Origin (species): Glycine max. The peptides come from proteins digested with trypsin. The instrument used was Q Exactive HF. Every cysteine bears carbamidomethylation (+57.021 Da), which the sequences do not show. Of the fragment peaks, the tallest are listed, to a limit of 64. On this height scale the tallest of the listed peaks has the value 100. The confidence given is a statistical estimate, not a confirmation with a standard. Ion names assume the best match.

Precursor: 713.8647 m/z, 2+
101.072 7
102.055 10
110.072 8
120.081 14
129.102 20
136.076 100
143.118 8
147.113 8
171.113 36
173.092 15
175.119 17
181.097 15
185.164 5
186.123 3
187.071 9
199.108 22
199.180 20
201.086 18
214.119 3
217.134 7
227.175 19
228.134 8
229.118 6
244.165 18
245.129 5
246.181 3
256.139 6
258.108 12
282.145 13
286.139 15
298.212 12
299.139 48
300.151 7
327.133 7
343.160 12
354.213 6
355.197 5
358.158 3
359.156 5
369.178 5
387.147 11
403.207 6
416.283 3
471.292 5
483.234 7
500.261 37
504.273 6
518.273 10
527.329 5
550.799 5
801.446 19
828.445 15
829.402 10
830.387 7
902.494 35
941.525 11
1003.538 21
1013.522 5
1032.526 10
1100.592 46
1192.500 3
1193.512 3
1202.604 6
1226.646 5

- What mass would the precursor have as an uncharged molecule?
  In daltons, 1425.715, from (m/z − 1.00728) × 2.

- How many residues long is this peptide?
  12 residues in total.

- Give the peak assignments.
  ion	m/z
y(1)	175.119
y(4)	504.273
y(7)	801.446
y(8)	902.494
y(9)	1003.538
y(10)	1100.592
y(10)(2+)	550.799
b(2)	327.133
a(2)	299.139
internal TSP	286.139
imm E	102.055
imm Y	136.076

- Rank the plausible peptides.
  YYPTTSPLSLER (confidence 99%)

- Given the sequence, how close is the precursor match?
  The calculated m/z equals 713.8643; accordingly, the error equals +0.6 ppm.

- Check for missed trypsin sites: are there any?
  Missed cleavages: none.